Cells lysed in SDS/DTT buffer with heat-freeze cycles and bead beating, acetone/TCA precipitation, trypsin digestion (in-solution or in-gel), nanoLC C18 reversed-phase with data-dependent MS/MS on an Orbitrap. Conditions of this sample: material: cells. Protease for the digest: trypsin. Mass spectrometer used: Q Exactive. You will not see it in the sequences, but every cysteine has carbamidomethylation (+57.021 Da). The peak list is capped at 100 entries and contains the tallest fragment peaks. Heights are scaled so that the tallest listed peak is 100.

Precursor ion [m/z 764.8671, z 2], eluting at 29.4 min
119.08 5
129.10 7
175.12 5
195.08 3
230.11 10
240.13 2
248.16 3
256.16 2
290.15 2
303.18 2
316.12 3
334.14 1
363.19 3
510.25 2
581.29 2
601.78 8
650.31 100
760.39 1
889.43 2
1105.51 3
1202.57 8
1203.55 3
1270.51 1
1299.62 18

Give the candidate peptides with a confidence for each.
* TQPPSEENTLEGAR - 0.99

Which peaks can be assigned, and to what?
y1 = 175.12 | y3 = 303.18 | y7 = 760.39 | y8 = 889.43 | y10 = 1105.51 | y11 = 1202.57 | y11(2+) = 601.78 | y12 = 1299.62 | y12(2+) = 650.31 | b2 = 230.11